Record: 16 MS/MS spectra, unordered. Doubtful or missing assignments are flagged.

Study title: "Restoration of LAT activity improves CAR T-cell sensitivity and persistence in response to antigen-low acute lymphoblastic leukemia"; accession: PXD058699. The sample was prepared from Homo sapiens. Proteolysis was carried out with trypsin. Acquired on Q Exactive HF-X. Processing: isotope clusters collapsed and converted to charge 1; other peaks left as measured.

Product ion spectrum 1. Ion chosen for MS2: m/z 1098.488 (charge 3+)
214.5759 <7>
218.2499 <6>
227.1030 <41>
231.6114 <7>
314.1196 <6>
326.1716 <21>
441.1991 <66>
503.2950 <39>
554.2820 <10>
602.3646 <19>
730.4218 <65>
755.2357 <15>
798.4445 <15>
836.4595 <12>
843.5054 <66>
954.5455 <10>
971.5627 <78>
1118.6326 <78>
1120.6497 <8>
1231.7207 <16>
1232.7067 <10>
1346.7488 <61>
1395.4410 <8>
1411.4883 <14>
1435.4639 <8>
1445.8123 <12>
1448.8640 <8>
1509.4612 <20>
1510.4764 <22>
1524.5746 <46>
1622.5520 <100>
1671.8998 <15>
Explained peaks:
mz,ion
503.2950,y4
602.3646,y5
730.4218,y6
843.5054,y7
971.5627,y8
1118.6326,y9
1231.7207,y10
1346.7488,y11
1445.8123,y12
1671.8998,y14
836.4595,y14(2+)
1509.4612,b14
755.2357,b14(2+)
1622.5520,b15
954.5455,y8-NH3
1411.4883,b14-H3PO4
1524.5746,b15-H3PO4
227.1030,int. PE
326.1716,int. DIP
441.1991,int. PEVD
554.2820,int. PEVDL
1510.4764,b14 M+1
Best candidate: TSDDGGDS[+79.9663]PEHDTDIPEVDLFQLQVNTLR
Assignment confidence: 55%
Also possible: T[+79.9663]SDDGGDSPEHDTDIPEVDLFQLQVNTLR, probability 15%; TS[+79.9663]DDGGDSPEHDTDIPEVDLFQLQVNTLR, probability 15%
Taxon: Homo sapiens

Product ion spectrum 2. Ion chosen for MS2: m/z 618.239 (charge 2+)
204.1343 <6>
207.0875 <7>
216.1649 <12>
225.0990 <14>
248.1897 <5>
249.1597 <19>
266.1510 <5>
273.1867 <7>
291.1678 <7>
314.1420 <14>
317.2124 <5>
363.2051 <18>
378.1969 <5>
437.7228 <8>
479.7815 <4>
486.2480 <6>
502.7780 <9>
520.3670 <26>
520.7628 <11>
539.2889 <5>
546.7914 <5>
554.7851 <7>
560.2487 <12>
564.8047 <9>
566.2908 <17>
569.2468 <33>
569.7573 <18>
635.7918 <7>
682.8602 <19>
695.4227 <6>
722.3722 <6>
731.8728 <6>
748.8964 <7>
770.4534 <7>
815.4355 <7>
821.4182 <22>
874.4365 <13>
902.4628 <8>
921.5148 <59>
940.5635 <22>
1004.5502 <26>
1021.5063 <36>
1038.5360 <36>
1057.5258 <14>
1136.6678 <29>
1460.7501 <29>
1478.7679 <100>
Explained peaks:
mz,ion
204.1343,y2
291.1678,y3
378.1969,y4
225.0990,b2
207.0875,b2-H2O
569.2468,precursor-H3PO4(2+)
Best candidate: HSS[+79.9663]S[+79.9663]VSLSSGK
Assignment confidence: 25%
Also possible: HSS[+79.9663]SVS[+79.9663]LSSGK, probability 20%; HSSS[+79.9663]VS[+79.9663]LSSGK, probability 15%; HS[+79.9663]S[+79.9663]SVSLSSGK, probability 10%

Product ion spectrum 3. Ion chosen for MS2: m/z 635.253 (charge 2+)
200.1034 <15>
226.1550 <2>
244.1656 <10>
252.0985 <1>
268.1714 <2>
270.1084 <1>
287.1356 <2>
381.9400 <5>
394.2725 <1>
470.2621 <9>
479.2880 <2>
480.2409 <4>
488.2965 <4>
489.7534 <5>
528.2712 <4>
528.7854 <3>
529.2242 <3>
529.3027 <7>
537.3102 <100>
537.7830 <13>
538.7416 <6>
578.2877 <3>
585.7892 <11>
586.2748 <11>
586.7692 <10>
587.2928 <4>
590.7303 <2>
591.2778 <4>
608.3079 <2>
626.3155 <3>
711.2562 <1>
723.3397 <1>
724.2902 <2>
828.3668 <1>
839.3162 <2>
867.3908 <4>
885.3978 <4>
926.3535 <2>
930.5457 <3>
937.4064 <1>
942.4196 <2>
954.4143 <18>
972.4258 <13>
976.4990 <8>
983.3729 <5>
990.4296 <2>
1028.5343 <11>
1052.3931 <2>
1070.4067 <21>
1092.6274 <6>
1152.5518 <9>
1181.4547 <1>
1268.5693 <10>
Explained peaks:
mz,ion
244.1656,y2
470.2621,y4
724.2902,y6
839.3162,y7
926.3535,y8
983.3729,y9
1070.4067,y10
200.1034,b2
287.1356,b3
226.1550,y2-H2O
626.3155,y6-H3PO4
885.3978,y9-H3PO4
972.4258,y10-H3PO4
1052.3931,y10-H2O
590.7303,y11-H2O(2+)
270.1084,b3-NH3
Best candidate: AQSGSDSS[+79.9663]PEPK
Assignment confidence: 70%
Also possible: AQSGSDS[+79.9663]SPEPK, probability 30%
Taxon: Homo sapiens

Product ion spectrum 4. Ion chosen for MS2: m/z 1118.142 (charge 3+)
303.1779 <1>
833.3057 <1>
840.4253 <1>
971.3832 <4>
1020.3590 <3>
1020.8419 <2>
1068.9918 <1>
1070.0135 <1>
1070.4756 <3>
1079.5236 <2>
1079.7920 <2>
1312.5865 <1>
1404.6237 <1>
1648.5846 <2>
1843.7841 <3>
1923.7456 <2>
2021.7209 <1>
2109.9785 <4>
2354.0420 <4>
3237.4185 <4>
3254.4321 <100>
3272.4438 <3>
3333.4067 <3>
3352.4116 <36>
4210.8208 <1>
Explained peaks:
mz,ion
303.1779,y3
840.4253,b16(2+)
2109.9785,b20
2354.0420,b22
3352.4116,precursor
Best candidate: RRPGASPTGETPTIEEGEEDEDEAS[+79.9663]EAEGAR
Assignment confidence: 60%

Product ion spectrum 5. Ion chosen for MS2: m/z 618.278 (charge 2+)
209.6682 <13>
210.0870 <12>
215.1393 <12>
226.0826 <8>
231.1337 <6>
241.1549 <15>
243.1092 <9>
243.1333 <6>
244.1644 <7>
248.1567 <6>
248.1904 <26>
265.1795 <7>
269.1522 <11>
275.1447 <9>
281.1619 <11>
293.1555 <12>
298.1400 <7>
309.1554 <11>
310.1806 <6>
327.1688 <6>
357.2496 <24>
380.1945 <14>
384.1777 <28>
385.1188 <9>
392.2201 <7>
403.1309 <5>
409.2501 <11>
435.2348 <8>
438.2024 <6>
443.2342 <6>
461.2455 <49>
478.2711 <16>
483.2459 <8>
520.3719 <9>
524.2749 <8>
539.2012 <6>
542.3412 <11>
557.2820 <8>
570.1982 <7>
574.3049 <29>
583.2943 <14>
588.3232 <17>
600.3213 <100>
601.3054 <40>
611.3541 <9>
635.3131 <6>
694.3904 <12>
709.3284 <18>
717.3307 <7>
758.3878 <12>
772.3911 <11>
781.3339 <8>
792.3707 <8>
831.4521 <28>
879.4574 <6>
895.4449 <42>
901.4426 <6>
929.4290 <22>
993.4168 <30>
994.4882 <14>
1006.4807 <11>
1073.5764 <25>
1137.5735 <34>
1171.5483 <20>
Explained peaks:
mz,ion
357.2496,y3
709.3284,y6
993.4168,y8
243.1333,b2
380.1945,b3
611.3541,y6-H3PO4
758.3878,y7-H3PO4
792.3707,y7-CH4SO
895.4449,y8-H3PO4
929.4290,y8-CH4SO
781.3339,b7-H3PO4
215.1393,a2
Best candidate: LEHM[+15.9949]GNT[+79.9663]PLK
Assignment confidence: 90%
Taxon: Homo sapiens | Stretches of unproven order: L1-E2, G5-T7, P8-K10

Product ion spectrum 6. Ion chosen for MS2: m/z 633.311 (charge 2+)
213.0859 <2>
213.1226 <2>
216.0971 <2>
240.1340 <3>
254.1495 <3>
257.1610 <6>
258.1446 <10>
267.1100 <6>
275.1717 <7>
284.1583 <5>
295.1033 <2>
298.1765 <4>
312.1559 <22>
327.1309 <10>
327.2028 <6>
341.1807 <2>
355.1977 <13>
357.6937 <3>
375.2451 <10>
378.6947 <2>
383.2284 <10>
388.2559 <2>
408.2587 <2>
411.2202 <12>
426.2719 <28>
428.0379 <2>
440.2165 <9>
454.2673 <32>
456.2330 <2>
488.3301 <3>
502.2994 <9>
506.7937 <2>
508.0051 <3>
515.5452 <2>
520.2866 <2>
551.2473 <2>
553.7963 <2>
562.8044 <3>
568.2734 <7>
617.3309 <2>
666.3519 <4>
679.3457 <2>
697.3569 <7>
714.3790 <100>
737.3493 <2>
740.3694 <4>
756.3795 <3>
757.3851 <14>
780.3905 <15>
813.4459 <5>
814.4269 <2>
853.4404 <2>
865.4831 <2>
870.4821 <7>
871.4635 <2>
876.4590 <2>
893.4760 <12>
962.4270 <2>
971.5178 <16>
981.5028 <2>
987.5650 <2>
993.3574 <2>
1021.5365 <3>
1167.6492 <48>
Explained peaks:
mz,ion
275.1717,y2
388.2559,y3
502.2994,y4
617.3309,y5
714.3790,y6
357.6937,y6(2+)
813.4459,y7
971.5178,y9
295.1033,b2
257.1610,y2-H2O
258.1446,y2-NH3
697.3569,y6-NH3
853.4404,y8-NH3
298.1765,b3-H3PO4
355.1977,b4-H3PO4
454.2673,b5-H3PO4
666.3519,b7-H3PO4
780.3905,b8-H3PO4
893.4760,b9-H3PO4
1021.5365,b10-H3PO4
267.1100,a2
213.0859,int. PD
254.1495,int. GVP
312.1559,int. VPD
327.1309,int. PDN
440.2165,int. PDNI
568.2734,int. PDNIQ
Best candidate: T[+79.9663]ITGVPDNIQK
Assignment confidence: 99%
Taxon: Homo sapiens | Stretches of unproven order: T1-I2, T3-G4, Q10-K11

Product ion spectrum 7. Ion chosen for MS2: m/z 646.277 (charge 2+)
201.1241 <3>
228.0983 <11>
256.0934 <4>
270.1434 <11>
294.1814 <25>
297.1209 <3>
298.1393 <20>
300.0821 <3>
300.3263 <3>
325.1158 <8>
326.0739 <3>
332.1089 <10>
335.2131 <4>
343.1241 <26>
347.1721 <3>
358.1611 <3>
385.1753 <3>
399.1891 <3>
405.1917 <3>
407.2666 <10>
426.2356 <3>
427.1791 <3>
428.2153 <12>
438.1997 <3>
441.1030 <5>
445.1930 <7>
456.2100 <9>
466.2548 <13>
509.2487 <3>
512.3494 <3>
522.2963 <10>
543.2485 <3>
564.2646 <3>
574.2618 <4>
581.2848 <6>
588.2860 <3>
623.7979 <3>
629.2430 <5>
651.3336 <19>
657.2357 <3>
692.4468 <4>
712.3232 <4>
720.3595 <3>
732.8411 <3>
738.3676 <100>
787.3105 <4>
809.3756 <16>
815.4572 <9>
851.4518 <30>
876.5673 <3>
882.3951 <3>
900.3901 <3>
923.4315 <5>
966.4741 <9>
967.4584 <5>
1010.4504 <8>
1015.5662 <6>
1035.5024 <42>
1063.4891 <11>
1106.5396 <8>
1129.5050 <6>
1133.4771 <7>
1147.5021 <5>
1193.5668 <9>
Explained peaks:
mz,ion
294.1814,y2
407.2666,y3
522.2963,y4
651.3336,y5
738.3676,y6
851.4518,y7
426.2356,y7(2+)
966.4741,y8
1133.4771,y9
326.0739,b3
441.1030,b4
720.3595,y6-H2O
1035.5024,y9-H3PO4
1106.5396,y10-H3PO4
228.0983,b3-H3PO4
343.1241,b4-H3PO4
456.2100,b5-H3PO4
543.2485,b6-H3PO4
787.3105,b8-H3PO4
900.3901,b9-H3PO4
201.1241,int. LS
332.1089,int. SED
358.1611,int. EDL
445.1930,int. DLSE
Best candidate: SAS[+79.9663]DLSEDLFK
Assignment confidence: 98%
Taxon: Homo sapiens | Stretches of unproven order: S1-A2, F10-K11

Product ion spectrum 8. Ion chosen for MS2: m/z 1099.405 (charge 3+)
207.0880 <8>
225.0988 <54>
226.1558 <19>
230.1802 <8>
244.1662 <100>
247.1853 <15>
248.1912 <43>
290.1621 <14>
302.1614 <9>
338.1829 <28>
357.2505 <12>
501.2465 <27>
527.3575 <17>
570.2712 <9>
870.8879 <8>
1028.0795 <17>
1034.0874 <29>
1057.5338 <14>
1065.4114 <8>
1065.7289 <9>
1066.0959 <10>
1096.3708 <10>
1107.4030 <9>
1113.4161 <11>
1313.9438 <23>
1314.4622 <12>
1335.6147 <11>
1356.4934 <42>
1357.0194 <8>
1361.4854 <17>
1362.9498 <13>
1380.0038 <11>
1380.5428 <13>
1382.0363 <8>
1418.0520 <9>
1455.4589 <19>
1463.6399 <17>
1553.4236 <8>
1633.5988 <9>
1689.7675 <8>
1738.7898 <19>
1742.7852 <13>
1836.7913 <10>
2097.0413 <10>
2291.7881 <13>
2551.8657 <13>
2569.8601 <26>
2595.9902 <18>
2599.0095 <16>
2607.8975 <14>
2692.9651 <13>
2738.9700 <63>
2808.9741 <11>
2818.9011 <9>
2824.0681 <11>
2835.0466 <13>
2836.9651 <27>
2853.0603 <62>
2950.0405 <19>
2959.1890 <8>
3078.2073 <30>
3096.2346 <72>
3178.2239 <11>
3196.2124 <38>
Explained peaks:
mz,ion
244.1662,y2
357.2505,y3
527.3575,y5
1057.5338,y9
225.0988,b2
338.1829,b3
501.2465,b4
226.1558,y2-H2O
207.0880,b2-H2O
570.2712,b5-H3PO4
1096.3708,b9-H2O
1455.4589,b12-H2O
Best candidate: HSIYS[+79.9663]SDEDDEDFEM[+15.9949]C[+125.0477]DHDYDGLLPK
Assignment confidence: 50%
Also possible: HSIYSS[+79.9663]DEDDEDFEM[+15.9949]C[+125.0477]DHDYDGLLPK, probability 40%
Taxon: Homo sapiens

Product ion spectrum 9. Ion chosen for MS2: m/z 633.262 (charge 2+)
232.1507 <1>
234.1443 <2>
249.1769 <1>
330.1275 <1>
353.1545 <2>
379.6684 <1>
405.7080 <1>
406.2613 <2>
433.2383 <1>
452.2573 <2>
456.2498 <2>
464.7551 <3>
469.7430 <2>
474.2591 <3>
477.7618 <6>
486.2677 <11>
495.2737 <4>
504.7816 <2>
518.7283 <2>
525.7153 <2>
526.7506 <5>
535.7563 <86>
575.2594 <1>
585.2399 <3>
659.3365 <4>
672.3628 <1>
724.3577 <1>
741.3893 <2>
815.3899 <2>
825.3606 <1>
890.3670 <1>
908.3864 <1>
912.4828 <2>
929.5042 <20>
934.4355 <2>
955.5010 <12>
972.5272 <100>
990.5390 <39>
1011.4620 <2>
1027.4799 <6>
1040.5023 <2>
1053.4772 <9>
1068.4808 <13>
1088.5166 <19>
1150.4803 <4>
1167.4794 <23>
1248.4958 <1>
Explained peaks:
mz,ion
234.1443,y2
433.2383,y4
659.3365,y6
525.7153,y9(2+)
353.1545,b3
815.3899,y8-H3PO4
Best candidate: TNHS[+79.9663]SPEAQSK
Assignment confidence: 65%
Also possible: TNHSS[+79.9663]PEAQSK, probability 25%
Taxon: Homo sapiens

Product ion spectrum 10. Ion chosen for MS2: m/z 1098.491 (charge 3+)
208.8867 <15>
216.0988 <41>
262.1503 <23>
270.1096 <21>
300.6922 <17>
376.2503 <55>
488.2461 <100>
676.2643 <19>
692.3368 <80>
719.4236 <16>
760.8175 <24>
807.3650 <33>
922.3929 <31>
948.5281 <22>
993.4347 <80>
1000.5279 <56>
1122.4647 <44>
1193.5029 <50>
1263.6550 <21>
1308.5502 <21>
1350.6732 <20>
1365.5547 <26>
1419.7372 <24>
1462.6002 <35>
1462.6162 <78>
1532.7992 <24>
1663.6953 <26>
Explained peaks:
mz,ion
262.1503,y2
488.2461,y4
692.3368,y6
807.3650,y7
922.3929,y8
993.4347,y9
1122.4647,y10
1193.5029,y11
1308.5502,y12
1365.5547,y13
1462.6002,y14
1663.6953,y17
216.0988,b2
948.5281,b9
1263.6550,b12
1419.7372,b14-H3PO4
1532.7992,b15-H3PO4
270.1096,int. PGD
Best candidate: SQLQALHIGLDSS[+79.9663]SIGSGPGDAEADDGFPESR
Assignment confidence: 45%
Also possible: SQLQALHIGLDS[+79.9663]SSIGSGPGDAEADDGFPESR, probability 25%; SQLQALHIGLDSSS[+79.9663]IGSGPGDAEADDGFPESR, probability 20%; SQLQALHIGLDSSSIGS[+79.9663]GPGDAEADDGFPESR, probability 5%
Taxon: Homo sapiens

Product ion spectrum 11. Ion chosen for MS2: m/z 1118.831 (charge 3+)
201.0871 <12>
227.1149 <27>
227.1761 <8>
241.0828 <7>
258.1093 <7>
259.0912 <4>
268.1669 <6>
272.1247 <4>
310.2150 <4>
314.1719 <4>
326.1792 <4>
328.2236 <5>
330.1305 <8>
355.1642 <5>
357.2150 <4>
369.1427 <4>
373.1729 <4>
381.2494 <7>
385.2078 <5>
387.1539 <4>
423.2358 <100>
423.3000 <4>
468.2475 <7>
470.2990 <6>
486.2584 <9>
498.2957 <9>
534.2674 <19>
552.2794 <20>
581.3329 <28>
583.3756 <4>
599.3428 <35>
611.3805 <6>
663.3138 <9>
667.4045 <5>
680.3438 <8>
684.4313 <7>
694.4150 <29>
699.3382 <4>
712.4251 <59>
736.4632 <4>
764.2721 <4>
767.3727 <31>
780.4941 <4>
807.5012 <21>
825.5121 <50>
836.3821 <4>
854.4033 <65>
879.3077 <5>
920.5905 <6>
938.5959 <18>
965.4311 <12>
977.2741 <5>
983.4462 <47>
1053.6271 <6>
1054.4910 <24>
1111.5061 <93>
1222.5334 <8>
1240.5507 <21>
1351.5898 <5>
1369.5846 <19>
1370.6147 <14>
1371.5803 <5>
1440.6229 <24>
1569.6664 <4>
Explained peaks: none made
Best candidate: unidentified

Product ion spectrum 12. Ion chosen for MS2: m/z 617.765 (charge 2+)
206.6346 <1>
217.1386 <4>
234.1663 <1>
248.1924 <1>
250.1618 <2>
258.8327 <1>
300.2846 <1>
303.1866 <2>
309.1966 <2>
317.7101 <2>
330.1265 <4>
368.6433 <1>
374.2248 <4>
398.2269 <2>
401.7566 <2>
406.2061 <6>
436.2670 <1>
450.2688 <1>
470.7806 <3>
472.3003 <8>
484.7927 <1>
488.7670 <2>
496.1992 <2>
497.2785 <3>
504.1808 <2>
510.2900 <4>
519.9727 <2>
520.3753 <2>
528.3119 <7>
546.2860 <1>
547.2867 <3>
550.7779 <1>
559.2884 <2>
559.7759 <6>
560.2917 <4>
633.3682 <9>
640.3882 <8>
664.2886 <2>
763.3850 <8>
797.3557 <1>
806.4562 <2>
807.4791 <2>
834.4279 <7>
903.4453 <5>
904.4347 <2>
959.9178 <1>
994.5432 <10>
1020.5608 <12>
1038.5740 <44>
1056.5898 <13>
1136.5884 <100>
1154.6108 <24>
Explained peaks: none made
Best candidate: unknown

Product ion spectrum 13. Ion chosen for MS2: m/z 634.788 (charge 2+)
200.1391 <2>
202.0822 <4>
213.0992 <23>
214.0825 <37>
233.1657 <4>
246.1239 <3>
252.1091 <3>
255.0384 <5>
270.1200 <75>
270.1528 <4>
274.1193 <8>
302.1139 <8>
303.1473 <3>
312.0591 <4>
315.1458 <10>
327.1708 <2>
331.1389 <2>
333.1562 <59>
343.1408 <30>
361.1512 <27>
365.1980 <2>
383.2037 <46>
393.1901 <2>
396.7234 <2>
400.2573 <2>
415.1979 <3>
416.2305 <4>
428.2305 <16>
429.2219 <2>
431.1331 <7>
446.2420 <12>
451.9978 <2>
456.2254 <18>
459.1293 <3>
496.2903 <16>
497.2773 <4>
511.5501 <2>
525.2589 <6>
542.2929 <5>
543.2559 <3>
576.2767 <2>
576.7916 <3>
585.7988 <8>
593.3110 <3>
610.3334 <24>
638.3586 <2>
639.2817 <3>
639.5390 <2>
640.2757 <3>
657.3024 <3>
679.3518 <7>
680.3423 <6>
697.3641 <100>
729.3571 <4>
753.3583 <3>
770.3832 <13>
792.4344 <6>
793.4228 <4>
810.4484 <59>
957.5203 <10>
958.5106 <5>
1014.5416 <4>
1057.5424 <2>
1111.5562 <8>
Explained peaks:
mz,ion
213.0992,y2
270.1200,y3
383.2037,y4
496.2903,y5
610.3334,y6
697.3641,y7
810.4484,y8
957.5203,y9
1014.5416,y10
255.0384,b2
312.0591,b3
459.1293,b4
252.1091,y3-H2O
593.3110,y6-NH3
679.3518,y7-H2O
680.3423,y7-NH3
792.4344,y8-H2O
793.4228,y8-NH3
396.7234,y8-H2O(2+)
214.0825,b3-H3PO4
361.1512,b4-H3PO4
958.5106,b10-H3PO4
431.1331,a4
585.7988,precursor-H3PO4(2+)
202.0822,int. SN
Best candidate: SS[+79.9663]GFLSNLLGGH
Assignment confidence: 75%
Also possible: S[+79.9663]SGFLSNLLGGH, probability 20%
Taxon: Homo sapiens

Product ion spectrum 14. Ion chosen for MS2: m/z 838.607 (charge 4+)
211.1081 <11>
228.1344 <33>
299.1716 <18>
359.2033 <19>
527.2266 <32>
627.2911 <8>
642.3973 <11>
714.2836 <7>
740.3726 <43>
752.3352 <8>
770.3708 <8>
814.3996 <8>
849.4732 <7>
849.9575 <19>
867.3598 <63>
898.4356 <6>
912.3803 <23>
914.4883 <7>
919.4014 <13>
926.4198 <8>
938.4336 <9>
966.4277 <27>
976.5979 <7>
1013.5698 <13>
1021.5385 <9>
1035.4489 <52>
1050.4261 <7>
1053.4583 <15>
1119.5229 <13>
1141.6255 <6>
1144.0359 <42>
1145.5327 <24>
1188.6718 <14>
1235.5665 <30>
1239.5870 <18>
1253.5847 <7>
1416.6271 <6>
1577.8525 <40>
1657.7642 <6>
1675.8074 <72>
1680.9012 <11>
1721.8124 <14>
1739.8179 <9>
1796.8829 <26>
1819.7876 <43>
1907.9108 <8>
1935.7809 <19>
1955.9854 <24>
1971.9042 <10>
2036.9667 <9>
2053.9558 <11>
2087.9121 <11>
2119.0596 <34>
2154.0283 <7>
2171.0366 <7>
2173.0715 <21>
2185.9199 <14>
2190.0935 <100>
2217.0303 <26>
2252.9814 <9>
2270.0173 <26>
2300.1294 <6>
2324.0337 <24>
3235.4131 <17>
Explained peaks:
mz,ion
359.2033,y3
714.2836,y6
912.3803,y8
1935.7809,y17
527.2266,b6
752.3352,b8
867.3598,b9
966.4277,b10
1053.4583,b11
1253.5847,b13
627.2911,b13(2+)
1416.6271,b14
814.3996,y8-H3PO4
919.4014,y17-H3PO4(2+)
2087.9121,y19-H3PO4
1035.4489,b11-H2O
1235.5665,b13-H2O
2053.9558,b20-H2O
938.4336,a10
Best candidate: SGSSHAPQDVSLSYPQHHVGNSS[+79.9663]PTSTS[+79.9663]PSR
Assignment confidence: 50%
Also possible: SGSSHAPQDVSLSYPQHHVGNS[+79.9663]SPTSTS[+79.9663]PSR, probability 15%; SGSSHAPQDVSLSYPQHHVGNSS[+79.9663]PTS[+79.9663]TSPSR, probability 10%; SGSSHAPQDVSLSYPQHHVGNSS[+79.9663]PTST[+79.9663]SPSR, probability 5%

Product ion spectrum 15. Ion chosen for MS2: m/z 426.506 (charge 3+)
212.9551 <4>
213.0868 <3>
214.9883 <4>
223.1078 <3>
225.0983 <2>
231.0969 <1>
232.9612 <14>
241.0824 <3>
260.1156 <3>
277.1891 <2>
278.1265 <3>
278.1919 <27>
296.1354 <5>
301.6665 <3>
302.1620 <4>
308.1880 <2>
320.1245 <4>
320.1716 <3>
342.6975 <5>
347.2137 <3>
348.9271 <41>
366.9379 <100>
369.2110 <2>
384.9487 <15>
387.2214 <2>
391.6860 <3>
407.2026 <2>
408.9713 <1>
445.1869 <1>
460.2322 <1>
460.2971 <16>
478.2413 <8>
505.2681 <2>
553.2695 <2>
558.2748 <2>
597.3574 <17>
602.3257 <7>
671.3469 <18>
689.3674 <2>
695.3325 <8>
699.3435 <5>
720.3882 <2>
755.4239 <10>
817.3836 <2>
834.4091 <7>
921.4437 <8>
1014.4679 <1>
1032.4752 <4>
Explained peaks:
mz,ion
505.2681,y4
602.3257,y5
301.6665,y5(2+)
671.3469,y6-H3PO4
834.4091,y7-H3PO4
921.4437,y8-H3PO4
241.0824,b2-H2O
231.0969,a2
Best candidate: EESYS[+79.9663]PSKDR
Assignment confidence: 85%
Also possible: EES[+79.9663]YSPSKDR, probability 5%
Taxon: Homo sapiens | Stretches of unproven order: E1-S5, S7-R10

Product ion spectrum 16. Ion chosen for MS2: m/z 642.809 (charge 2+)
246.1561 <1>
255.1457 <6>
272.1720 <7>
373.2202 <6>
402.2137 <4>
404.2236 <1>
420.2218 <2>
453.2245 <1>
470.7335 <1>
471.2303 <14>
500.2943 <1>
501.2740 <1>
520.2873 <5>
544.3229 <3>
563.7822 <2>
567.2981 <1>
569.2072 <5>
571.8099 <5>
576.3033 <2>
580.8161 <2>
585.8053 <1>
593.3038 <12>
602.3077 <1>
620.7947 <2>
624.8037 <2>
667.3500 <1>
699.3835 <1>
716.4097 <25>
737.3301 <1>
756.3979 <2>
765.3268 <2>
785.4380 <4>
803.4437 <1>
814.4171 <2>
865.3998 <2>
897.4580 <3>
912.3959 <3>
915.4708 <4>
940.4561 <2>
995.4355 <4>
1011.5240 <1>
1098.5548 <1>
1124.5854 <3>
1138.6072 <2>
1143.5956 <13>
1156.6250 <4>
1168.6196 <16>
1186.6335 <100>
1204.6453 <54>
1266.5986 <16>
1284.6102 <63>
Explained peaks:
mz,ion
272.1720,y2
373.2202,y3
520.2873,y4
716.4097,y6
563.7822,y9(2+)
402.2137,b4
569.2072,b5
765.3268,b7
912.3959,b8
255.1457,y2-NH3
699.3835,y6-NH3
785.4380,y7-H3PO4
865.3998,y7-H2O
471.2303,b5-H3PO4
667.3500,b7-H3PO4
814.4171,b8-H3PO4
915.4708,b9-H3PO4
995.4355,b9-H2O
737.3301,a7
1284.6102,precursor
Best candidate: ASSRS[+79.9663]PVFTPR
Assignment confidence: 98%
Taxon: Homo sapiens | Stretches of unproven order: A1-S2, S3-R4, P6-V7, P10-R11